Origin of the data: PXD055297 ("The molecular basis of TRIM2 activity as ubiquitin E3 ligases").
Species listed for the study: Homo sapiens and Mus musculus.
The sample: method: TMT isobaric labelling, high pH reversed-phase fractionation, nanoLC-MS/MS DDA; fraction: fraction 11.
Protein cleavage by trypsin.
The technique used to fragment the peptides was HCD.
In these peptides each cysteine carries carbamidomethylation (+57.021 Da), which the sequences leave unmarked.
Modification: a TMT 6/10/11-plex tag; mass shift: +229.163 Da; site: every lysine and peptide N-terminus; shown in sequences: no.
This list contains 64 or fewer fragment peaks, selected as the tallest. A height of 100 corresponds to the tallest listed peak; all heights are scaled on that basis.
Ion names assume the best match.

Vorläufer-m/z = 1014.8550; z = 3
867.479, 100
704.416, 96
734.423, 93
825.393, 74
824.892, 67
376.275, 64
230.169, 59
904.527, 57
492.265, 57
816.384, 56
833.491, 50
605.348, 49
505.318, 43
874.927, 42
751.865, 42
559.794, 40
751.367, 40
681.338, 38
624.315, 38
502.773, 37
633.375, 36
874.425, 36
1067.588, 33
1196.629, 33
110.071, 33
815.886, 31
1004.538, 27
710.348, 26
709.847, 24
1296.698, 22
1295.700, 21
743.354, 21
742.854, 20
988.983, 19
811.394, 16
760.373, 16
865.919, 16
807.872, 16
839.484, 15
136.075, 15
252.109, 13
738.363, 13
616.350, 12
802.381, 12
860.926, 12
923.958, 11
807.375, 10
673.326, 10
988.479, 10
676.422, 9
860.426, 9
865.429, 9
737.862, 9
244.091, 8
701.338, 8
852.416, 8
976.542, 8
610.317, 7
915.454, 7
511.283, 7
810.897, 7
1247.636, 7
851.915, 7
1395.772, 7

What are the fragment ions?
110.07: imm. H, 136.08: imm. Y, 230.17: cleaved tag, 244.09: int NE, 252.11: int HN, 376.28: y1, 492.27: b2, 502.77: b6^2, 505.32: y2, 559.79: b7^2, 605.35: b3, 616.35: y3-NH3, 624.32: b8^2, 633.38: y3, 676.42: a4, 681.34: b9^2, 701.34: b10-NH3^2, 704.42: b4, 709.85: b10^2, 710.35: b10^2+i, 734.42: y4, 751.37: b11-H2O^2, 751.87: b11-NH3^2, 760.37: b11^2, 815.89: b12-H2O^2, 816.38: b12-NH3^2, 824.89: b12^2, 825.39: b12^2+i, 833.49: y5, 839.48: a5, 865.43: b13-H2O^2, 865.92: b13-NH3^2, 867.48: b5, 874.43: b13^2, 874.93: b13^2+i, 904.53: y6, 915.45: b14-NH3^2, 923.96: b14^2, 976.54: a6, 988.48: b15^2, 988.98: b15^2+i, 1004.54: b6, 1067.59: y7, 1196.63: y8, 1295.70: y9, 1296.70: y9+i

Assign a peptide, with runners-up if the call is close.
FDLVYHNENGTEVVEYAVTQEK (near certain, 99%)

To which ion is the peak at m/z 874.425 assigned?
The peak at m/z 874.425 is assigned to b13^2, which represents the first 13 residues (FDLVYHNENGTEV), charge 2+.

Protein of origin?
Coilin (Coil, Q5SU73, Mus musculus), residues 524 to 545.